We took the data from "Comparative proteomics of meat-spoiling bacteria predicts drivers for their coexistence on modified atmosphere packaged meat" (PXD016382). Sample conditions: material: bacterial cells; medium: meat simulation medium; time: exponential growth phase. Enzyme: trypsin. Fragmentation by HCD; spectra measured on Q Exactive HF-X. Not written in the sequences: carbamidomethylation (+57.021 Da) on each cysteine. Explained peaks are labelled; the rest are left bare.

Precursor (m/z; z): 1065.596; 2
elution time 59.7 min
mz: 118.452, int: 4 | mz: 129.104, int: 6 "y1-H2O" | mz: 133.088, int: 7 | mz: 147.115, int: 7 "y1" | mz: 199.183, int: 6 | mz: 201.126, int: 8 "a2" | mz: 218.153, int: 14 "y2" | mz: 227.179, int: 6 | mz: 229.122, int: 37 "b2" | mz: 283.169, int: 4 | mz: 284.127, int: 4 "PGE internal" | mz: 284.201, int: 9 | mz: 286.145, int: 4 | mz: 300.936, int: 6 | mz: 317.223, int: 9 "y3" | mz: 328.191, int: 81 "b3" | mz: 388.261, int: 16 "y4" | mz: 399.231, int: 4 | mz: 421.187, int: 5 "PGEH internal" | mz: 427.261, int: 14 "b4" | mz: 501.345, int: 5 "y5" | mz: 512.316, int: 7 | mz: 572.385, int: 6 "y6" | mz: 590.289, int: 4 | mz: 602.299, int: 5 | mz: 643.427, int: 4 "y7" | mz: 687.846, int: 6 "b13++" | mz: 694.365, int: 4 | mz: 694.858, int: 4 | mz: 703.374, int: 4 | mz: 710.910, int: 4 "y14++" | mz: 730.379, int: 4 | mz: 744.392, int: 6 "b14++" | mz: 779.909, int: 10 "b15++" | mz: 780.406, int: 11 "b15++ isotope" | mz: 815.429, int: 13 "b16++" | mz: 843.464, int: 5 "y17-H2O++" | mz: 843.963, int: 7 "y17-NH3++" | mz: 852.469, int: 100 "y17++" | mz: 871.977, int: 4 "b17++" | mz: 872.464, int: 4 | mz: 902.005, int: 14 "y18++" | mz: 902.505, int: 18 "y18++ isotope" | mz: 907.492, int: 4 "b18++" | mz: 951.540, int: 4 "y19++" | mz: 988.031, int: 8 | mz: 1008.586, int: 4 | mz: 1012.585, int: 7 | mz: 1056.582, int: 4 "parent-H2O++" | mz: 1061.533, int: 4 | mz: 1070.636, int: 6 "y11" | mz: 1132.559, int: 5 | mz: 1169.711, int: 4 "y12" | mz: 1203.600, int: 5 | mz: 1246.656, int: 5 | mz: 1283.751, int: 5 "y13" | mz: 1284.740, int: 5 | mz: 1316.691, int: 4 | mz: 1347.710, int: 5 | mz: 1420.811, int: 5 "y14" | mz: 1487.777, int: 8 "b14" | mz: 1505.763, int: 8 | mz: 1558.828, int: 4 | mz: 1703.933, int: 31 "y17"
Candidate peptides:
  DIVVPGEHNVENALAAIAVAK, 0.99
Mods: none
Theoretical neutral mass: 2129.1481 Da
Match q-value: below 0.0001
Protein match: UDP-N-acetylmuramoylalanine--D-glutamate ligase (murD, A0AAW8REG1)
Location: 274-294
Organism: Carnobacterium divergens
Order not shown by the fragments: D1-I2, P5-E7, E11-A13
Apparently also in the isolation window: IIGIDLGTTNSAVAVLEGGEAK, charge 2, m/z 1064.59; its peaks: b2 227.179, b3 284.201, b5 512.316, y6 590.289, y7 703.374